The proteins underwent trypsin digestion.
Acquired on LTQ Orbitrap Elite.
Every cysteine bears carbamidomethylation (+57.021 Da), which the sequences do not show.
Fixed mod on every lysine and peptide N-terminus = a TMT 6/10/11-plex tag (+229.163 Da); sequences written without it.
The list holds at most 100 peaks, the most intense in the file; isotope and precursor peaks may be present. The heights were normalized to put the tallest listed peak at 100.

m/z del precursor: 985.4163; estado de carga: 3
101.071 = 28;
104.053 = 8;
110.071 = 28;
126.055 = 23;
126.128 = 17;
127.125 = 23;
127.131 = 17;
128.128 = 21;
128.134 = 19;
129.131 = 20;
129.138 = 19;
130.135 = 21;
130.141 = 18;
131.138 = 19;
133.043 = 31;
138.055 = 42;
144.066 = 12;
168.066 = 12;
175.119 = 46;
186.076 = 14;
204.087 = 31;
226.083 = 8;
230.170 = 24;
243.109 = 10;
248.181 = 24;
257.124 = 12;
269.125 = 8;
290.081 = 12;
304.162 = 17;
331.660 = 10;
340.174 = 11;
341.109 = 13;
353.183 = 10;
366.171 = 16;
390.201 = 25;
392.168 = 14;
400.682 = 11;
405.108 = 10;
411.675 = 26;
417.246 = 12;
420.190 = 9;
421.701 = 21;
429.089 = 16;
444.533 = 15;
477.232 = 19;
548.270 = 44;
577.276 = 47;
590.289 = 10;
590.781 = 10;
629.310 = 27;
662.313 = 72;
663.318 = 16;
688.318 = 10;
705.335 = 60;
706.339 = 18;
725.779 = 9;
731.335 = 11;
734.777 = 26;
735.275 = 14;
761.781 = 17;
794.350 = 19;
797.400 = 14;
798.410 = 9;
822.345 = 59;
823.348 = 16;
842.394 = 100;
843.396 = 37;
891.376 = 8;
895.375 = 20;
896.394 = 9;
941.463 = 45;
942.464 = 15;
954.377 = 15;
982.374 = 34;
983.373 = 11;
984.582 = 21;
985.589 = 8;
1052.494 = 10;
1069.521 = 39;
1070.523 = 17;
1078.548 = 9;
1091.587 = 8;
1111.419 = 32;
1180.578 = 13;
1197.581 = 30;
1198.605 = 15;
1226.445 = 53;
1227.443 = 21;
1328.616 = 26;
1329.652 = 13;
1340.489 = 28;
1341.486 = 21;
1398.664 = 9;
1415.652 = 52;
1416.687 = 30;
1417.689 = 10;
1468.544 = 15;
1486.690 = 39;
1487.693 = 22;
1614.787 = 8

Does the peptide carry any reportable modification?
Nope.

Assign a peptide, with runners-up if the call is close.
CSANCCEDNQASMQQVHQCIER (99%)

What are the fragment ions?
175.119	y1
304.162	y2
417.246	y3
577.276	y4
705.335	y5
842.394	y6
421.701	y6++
941.463	y7
1069.521	y8
1197.581	y9
1328.616	y10
1415.652	y11
1486.690	y12
390.201	b1
477.232	b2
548.270	b3
662.313	b4
822.345	b5
982.374	b6
1111.419	b7
1226.445	b8
1340.489	b9
1468.544	b10
1052.494	y8-NH3
590.289	y9-H2O++
590.781	y9-NH3++
794.350	a5
954.377	a6
243.109	NQ internal
257.124	QQ internal
290.081	CE internal
405.108	CED internal
101.071	Imm-Q
104.053	Imm-M
110.071	Imm-H
133.043	Imm-C(cam)
230.170	whole tag
126.128	tag reporter
127.125	tag reporter
127.131	tag reporter
128.128	tag reporter
128.134	tag reporter
129.131	tag reporter
129.138	tag reporter
130.135	tag reporter
130.141	tag reporter
131.138	tag reporter
663.318	b4 M+1
706.339	y5 M+1
823.348	b5 M+1
843.396	y6 M+1
942.464	y7 M+1
983.373	b6 M+1
1070.523	y8 M+1
1227.443	b8 M+1
1341.486	b9 M+1
1487.693	y12 M+1

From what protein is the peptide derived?
Protein FAM136A (Fam136a, B0BN94), residues 35 to 56.

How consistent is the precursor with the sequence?
The calculated value is m/z 985.4138, and the resulting error is +2.5 ppm.